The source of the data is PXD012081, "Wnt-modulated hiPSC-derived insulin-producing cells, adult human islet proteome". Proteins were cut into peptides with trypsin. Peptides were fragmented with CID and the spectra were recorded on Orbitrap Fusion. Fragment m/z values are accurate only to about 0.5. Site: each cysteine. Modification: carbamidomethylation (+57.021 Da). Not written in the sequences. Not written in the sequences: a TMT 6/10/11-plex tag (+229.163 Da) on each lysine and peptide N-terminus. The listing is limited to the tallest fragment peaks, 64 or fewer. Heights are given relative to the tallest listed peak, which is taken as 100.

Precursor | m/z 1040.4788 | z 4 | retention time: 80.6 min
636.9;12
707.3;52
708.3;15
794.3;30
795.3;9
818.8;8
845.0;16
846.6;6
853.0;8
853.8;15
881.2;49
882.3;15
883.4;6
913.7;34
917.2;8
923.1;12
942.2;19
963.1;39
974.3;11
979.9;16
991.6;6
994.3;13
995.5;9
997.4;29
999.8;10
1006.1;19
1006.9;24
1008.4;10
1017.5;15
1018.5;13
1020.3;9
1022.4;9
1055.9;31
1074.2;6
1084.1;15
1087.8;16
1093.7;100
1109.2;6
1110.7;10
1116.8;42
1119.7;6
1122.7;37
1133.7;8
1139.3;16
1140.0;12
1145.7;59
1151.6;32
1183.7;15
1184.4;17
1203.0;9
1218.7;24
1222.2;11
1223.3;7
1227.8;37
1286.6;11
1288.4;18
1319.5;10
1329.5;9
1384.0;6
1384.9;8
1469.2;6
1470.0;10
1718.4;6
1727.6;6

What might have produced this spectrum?
LRNEDYHDYSSTDVSPEESPSEGLNNLSSPGSYQR
Confidence in the match: very strong

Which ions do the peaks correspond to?
- b8 2+, 636.9
- y6, 707.3
- y6 isotope, 708.3
- y7, 794.3
- y7 isotope, 795.3
- b19 3+, 818.8
- y8, 881.2
- y8 isotope, 882.3
- b13 2+, 913.7
- b22 3+, 923.1
- b23 3+, 942.2
- b14 2+, 963.1
- b24 3+, 979.9
- y9, 994.3
- y9 isotope, 995.5
- b6, 1020.3
- b26 3+, 1055.9
- b27 3+, 1093.7
- b17-H2O 2+, 1110.7
- b17 2+, 1119.7
- b28 3+, 1122.7
- y31 3+, 1140.0
- b29 3+, 1151.6
- b18 2+, 1184.4
- b31 3+, 1203.0
- b19-H2O 2+, 1218.7
- b19 2+, 1227.8
- b21 2+ or y25 2+, 1319.5
- b22 2+, 1384.0
- b24 2+, 1469.2

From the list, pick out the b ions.
b6, b8, b13, b14, b17, b18, b19, b22, b23, b24, b26, b27, b28, b29 and b31.

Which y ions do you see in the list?
y6, y7, y8, y9 and y31.

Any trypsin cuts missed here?
1: after R2.

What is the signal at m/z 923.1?
The ion b22 3+ gives the peak at m/z 923.1; it corresponds to the first 22 residues (LRNEDYHDYSSTDVSPEESPSE), charge 3+.